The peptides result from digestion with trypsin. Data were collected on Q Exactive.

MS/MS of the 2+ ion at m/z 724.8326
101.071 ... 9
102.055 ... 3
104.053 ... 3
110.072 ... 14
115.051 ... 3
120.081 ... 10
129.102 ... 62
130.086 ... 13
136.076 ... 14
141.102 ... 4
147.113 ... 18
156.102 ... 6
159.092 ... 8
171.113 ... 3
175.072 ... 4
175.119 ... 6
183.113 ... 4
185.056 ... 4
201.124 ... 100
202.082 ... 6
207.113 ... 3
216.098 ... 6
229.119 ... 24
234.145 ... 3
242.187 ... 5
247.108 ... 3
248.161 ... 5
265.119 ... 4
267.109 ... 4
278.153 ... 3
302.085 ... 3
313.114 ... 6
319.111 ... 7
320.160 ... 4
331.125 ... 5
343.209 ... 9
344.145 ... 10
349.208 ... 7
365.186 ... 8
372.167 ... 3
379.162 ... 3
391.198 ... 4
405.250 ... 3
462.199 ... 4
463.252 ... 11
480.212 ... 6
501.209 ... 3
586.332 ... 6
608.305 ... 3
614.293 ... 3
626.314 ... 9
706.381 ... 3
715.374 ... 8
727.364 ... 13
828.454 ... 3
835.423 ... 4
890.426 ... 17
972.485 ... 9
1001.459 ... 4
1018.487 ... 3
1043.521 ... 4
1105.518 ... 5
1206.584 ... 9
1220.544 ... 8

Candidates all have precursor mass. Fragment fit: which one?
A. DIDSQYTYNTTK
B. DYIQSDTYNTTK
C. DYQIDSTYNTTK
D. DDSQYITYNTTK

A (DIDSQYTYNTTK). Counting the matched b and y ions gives 12 for A, 6 for B, 6 for C and 6 for D.

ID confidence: 99%
Peak annotations:
a2 201.12
y1-H2O 129.10
b2 229.12
y1 147.11
y7 890.43
Imm-Y 136.08
y1-NH3 130.09
y6 727.36
y4 463.25
b3 344.15
y5 626.31
Imm-Q 101.07
y10 1220.54
y3 349.21
internal SQ 216.10
internal DSQ-H2O 313.11
y2 248.16
internal DSQ 331.13
y9 1105.52
y8-NH3 1001.46
internal YT 265.12
y5-H2O 608.31
internal SQY 379.16
internal YT-H2O 247.11
y8 1018.49
Probably co-isolated: IKYAHEIIDSMK/2 at m/z 724.38, with b2 242.19, y2 278.15, y3 365.19, b3 405.25, y4 480.21, y6 706.38, y7 835.42, y8 972.49, y9 1043.52, y10 1206.58